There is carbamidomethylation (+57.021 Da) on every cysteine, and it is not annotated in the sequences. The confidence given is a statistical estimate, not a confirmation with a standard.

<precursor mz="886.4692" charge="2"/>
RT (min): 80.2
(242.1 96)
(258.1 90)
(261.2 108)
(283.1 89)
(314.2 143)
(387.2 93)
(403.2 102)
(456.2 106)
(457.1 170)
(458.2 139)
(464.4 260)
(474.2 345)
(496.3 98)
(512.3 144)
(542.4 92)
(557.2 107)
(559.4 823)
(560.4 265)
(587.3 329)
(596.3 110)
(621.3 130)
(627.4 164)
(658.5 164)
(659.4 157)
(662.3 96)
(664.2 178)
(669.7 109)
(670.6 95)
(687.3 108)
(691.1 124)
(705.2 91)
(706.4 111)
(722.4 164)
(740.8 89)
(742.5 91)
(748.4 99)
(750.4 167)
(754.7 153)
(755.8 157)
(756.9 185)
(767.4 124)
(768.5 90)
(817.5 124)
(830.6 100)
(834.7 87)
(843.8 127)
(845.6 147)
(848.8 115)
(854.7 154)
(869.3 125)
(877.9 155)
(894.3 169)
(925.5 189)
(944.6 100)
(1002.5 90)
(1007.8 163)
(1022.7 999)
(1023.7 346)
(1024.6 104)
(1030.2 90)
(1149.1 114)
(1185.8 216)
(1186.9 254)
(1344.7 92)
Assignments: 258.1 is b(2), 456.2 is b(4)-H2O, 474.2 is b(4), 542.4 is y(5)-NH3, 559.4 is y(5), 560.4 is y(5) isotope, 587.3 is b(5), 658.5 is y(6), 722.4 is a(6), 750.4 is b(6), 925.5 is y(9), 1022.7 is y(10), 1023.7 is y(10) isotope, 1185.8 is y(11)
Sequence: CPTDIYPPGLVPTLTK
ID confidence: 0.99
Competing matches: none found
PTMs: only the fixed ones | Monoisotopic mass: 1770.9226 Da | Precursor error: +0.7 ppm | Backbone bonds with an ion: 7 of 15 | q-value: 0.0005 | Protein match: Dual specificity phosphatase, catalytic domain-containing protein (TGME49_221590, A0A125YN05) | Position in protein: 127-142 | Species: Toxoplasma gondii | Measured neutral mass: 1770.924 Da

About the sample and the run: The analysed material came from Toxoplasma gondii. Cryo-EM structures of the Toxoplasma gondii conoid complexes were determined and conoid proteins identified. Proteomics of isolated conoid preparations (gel-separated, pooled sections) supported protein identification; a single run is deposited. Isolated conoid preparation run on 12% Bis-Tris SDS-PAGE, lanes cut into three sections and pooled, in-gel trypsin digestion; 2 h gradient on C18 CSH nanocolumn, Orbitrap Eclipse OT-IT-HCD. Proteins were subjected to digestion with trypsin. Data acquired on Orbitrap Eclipse. Fragment tolerance: 0.5 m/z.